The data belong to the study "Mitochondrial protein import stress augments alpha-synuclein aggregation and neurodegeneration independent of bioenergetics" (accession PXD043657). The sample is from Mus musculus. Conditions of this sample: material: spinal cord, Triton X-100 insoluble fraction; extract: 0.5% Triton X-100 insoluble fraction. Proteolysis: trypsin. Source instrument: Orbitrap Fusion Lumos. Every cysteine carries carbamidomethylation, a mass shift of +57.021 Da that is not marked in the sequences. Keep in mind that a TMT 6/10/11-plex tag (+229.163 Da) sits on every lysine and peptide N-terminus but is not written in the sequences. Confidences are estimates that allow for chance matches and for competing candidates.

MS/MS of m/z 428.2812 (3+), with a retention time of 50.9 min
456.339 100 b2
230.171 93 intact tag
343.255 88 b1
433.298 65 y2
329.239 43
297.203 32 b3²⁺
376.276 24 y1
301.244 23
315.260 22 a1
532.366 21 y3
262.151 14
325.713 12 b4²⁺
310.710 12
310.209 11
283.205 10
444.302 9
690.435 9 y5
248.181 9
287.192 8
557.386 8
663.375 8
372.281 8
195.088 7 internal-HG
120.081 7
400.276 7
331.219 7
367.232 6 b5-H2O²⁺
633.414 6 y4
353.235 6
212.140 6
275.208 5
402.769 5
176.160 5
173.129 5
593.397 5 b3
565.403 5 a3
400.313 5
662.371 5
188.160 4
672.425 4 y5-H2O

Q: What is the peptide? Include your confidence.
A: LIHGTVGK (confidence 99%)

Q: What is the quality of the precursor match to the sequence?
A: The mass error is +3.4 ppm, as the calculated m/z is 428.2798.

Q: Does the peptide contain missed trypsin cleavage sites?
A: No site was missed.

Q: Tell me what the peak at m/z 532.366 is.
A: mz=532.366; ion=y3; description=the last 3 residues (VGK), charge 1+